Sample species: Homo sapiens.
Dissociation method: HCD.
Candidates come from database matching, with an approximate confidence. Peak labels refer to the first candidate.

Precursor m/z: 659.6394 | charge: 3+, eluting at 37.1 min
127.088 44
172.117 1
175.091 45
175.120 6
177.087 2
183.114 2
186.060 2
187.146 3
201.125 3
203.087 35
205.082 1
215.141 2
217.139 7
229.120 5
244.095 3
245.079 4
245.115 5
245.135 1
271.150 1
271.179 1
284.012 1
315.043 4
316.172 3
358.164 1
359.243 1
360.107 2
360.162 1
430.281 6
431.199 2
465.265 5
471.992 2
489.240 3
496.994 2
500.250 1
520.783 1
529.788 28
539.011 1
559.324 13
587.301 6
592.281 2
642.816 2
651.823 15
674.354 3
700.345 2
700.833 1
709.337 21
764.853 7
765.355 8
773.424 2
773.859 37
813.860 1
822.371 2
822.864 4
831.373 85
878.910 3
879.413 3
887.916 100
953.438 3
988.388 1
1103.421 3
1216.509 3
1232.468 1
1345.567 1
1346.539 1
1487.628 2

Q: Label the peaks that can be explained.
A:
175.091  a2
175.120  y1
201.125  internal LD-CO
203.087  b2
217.139  internal ML-CO
229.120  internal LD
245.079  internal DE
245.135  internal ML
271.179  y2-NH3
316.172  b3
358.164  internal LDE
359.243  y3
360.107  internal DED
360.162  internal MLD
430.281  y4
431.199  b4
465.265  y8++
500.250  internal DERV
520.783  y9-H2O++
529.788  y9++
559.324  y5
587.301  y10++
592.281  y15+++
642.816  y11-H2O++
651.823  y11++
674.354  y6
709.337  y12++
764.853  y13-H2O++
765.355  y13-H2O++ isotope
773.424  y7
773.859  y13++
822.371  y14-H2O++
822.864  y14-NH3++
831.373  y14++
878.910  y15-H2O++
879.413  y15-H2O++ isotope
887.916  y15++
953.438  y16++

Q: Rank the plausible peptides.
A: AMLDEDEDERVDEAALR, confident, 99%